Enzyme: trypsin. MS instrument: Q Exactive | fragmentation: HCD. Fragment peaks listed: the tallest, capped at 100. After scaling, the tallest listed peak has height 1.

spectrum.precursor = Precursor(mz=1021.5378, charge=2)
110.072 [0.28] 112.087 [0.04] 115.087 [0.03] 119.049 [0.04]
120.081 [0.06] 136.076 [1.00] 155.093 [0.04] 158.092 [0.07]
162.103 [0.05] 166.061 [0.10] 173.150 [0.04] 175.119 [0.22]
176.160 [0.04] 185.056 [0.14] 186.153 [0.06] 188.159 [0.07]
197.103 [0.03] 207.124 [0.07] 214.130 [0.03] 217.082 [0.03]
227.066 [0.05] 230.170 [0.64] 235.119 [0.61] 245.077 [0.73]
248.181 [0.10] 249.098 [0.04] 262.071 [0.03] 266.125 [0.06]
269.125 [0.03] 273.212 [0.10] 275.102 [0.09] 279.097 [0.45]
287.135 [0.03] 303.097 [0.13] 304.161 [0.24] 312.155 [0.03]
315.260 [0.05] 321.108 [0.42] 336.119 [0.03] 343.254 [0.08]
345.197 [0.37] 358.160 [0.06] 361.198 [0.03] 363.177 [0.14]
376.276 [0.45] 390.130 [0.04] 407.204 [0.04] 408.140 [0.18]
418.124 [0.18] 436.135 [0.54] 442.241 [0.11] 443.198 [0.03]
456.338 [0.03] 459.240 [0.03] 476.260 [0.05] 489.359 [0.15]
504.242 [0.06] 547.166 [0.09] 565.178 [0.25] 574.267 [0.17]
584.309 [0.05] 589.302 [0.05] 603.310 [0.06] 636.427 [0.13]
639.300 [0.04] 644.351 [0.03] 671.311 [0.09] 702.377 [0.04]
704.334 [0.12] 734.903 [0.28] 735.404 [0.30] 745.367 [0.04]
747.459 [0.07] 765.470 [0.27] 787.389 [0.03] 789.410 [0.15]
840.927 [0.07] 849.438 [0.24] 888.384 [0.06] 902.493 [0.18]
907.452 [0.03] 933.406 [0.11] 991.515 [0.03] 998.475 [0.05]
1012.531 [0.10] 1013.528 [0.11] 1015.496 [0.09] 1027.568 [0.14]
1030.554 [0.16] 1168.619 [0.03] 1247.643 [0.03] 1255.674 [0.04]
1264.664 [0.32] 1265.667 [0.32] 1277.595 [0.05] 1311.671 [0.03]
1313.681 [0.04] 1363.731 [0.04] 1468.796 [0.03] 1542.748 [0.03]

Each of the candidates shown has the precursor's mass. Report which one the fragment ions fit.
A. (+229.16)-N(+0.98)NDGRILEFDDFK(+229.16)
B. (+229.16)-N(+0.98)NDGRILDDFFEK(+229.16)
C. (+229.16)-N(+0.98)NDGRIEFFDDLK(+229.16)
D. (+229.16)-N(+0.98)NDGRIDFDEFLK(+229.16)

D. b and y ions matched to peaks: 9 for A, 9 for B, 10 for C and 16 for D.

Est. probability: 99%
Ions assigned: 112.09 imm(R-NH3), 120.08 imm(F), 230.17 tag ion, 345.20 b1, 376.28 y1, 442.24 internal DGRI, 443.20 internal NDGR, 459.24 b2, 489.36 y2, 574.27 b3, 636.43 y3, 639.30 b9++, 734.90 y10++, 735.40 y10++ M+1, 747.46 y4-H2O, 765.47 y4, 787.39 b5, 840.93 y12-NH3++, 849.44 y12++, 998.48 b7-NH3, 1012.53 precursor-H2O++, 1015.50 b7, 1027.57 y6, 1255.67 y8, 1277.60 b9, 1468.80 y10